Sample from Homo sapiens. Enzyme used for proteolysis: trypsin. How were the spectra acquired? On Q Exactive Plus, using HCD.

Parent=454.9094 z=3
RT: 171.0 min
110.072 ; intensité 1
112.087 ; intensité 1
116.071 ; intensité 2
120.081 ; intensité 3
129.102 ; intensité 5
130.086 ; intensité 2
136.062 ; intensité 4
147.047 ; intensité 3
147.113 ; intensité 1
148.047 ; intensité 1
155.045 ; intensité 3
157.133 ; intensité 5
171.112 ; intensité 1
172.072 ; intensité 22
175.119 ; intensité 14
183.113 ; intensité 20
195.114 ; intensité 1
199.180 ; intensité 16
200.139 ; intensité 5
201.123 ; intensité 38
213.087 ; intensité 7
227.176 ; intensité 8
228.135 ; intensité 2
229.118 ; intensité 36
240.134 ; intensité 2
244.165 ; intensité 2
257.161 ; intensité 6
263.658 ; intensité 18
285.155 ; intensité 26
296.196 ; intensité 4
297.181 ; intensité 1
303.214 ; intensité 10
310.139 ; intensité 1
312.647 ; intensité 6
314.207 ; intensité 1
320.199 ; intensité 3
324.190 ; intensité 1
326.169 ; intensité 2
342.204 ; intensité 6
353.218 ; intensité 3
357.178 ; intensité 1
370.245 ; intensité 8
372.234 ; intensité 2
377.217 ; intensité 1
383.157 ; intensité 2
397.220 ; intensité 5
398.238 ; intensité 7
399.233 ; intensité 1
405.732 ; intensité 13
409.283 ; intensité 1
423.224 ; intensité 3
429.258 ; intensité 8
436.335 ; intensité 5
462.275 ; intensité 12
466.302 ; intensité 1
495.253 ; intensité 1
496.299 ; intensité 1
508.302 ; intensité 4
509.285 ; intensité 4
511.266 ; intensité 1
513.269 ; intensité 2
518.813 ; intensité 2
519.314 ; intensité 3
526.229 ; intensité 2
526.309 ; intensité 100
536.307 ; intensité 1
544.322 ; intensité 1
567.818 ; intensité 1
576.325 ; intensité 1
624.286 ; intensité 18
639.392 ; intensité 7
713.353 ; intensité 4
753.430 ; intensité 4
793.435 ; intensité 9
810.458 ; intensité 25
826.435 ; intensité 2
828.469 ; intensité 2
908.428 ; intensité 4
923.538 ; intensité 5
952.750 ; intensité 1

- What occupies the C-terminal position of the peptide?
  Arginine, i.e. R.

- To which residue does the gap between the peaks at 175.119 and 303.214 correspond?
  With a residue mass of 128.095, lysine (K) matches the gap of 128.095.

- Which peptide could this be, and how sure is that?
  LDLLGNLPGS[Phospho]KR
Match probability: 99%

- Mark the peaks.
  y1 +R (175.12), y2 +K (303.21), y5 +PGS[Phospho] (624.29), y5^2 (312.65), y8 +GNL (908.43), y9^2 +L (511.27), b2 +LD (229.12), b3 +L (342.20), y3-H3PO4 (372.23), y4-H3PO4 (429.26), y5-H3PO4 (526.31), y5-H3PO4^2 (263.66), y6-H3PO4 (639.39), y6-H3PO4^2 (320.20), y7-H3PO4 (753.43), y7-H3PO4^2 (377.22), y8-H3PO4 (810.46), y8-H3PO4^2 (405.73), y9-H3PO4 (923.54), y9-H3PO4^2 (462.28), y10-H3PO4^2 (518.81), y11-H3PO4^2 (576.33), b3-H2O (324.19), a2 (201.12), a3 (314.21), int. LG (171.11), int. GN (172.07), int. LL-CO (199.18), int. NL-CO (200.14), int. LL (227.18), int. NL (228.14), int. LGN (285.16), int. LLGN (398.24), Imm-R-NH3 (112.09)

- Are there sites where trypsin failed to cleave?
  Yes: after K11 (1 in all).

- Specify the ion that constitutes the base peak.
  The peak at m/z 526.309 is y5-H3PO4: the last 5 residues (PGSKR), charge 1+ after loss of phosphoric acid.

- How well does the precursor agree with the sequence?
  Error in ppm: -0.3 (calculated m/z 454.9095).

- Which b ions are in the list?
  b2 and b3.